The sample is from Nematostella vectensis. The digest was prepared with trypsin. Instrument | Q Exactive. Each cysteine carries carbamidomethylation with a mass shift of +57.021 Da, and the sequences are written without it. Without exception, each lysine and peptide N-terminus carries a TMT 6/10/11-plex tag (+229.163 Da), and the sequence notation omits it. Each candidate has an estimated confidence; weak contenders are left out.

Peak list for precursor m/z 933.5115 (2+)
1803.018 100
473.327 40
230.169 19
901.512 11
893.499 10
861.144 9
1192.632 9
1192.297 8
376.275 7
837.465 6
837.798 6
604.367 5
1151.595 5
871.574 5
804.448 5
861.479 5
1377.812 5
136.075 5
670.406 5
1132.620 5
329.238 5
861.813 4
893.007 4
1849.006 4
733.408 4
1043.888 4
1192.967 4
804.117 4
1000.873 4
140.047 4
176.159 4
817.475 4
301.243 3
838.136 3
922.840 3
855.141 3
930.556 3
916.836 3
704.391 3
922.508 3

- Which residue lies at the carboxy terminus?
  K, that is, lysine.

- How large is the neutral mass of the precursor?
  Mass (neutral) 1865.008 Da, computed as (m/z − 1.00728) × 2.

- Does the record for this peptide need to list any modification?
  Yes, this peptide carries oxidation on M10.

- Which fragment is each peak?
  230.169 cleaved tag, 301.243 a(1)+, 329.238 b(1)+, 376.275 y(1)+, 473.327 y(2)+, 670.406 y(4)-CH4SO+, 704.391 b(4)+, 817.475 b(5)+, 901.512 parent-CH4SO++, 930.556 b(6)+, 1132.620 b(8)+

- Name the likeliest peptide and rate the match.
  VNNFLLSDNM(ox)PK (confidence 0.99)

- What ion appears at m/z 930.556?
  Peak at m/z 930.556, assigned b(6)+: the first 6 residues (VNNFLL), charge 1+.

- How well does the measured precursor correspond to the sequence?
  Error in ppm: -2.0 (calculated m/z 933.5134).